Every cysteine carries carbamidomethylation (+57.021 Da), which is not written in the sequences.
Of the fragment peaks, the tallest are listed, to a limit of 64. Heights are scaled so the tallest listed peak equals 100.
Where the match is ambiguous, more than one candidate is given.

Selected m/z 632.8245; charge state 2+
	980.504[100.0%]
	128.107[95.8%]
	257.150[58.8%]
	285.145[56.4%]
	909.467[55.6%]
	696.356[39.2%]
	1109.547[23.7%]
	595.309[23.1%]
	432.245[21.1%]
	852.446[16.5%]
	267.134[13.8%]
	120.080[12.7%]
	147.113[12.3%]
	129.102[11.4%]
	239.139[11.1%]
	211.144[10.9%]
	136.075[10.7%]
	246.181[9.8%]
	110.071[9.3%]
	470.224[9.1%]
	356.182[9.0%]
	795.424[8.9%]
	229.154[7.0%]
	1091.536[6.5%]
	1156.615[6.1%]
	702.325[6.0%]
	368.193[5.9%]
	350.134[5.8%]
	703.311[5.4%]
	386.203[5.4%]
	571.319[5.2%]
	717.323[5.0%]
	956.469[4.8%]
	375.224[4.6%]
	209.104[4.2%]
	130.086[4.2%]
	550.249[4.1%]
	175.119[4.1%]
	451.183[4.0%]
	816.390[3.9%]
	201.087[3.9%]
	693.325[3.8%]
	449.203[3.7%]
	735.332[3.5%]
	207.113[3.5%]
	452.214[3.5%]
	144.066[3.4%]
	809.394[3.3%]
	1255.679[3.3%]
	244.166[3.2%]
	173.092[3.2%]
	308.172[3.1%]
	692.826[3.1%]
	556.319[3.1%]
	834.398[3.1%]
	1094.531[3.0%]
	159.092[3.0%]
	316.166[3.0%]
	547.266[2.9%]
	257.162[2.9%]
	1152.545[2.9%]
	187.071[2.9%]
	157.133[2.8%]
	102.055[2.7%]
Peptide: [Acetyl]-LEAGGVTYGEVK (medium)
Neutral mass: 1263.634 Da
Peaks accounted for: y10 at 980.504; a1 at 128.107; a2 at 257.150; b2 at 285.145; y9 at 909.467; y6 at 696.356; y11 at 1109.547; y5 at 595.309; y4 at 432.245; y8 at 852.446; b2-H2O at 267.134; y1 at 147.113; y1-H2O at 129.102; imm(Y) at 136.075; y2 at 246.181; b5 at 470.224; b3 at 356.182; y7 at 795.424; y2-NH3 at 229.154; y11-H2O at 1091.536; YGE internal at 350.134; y3 at 375.224; y1-NH3 at 130.086; TYGE internal at 451.183; EA internal at 201.087; YGEV internal at 449.203; b5-H2O at 452.214; EA-CO internal at 173.092; GE internal at 187.071; imm(E) at 102.055

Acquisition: Species of origin: Prevotella intermedia ATCC 25611 = DSM 20706. For digestion, trypsin was used. The instrument was Orbitrap Fusion Lumos.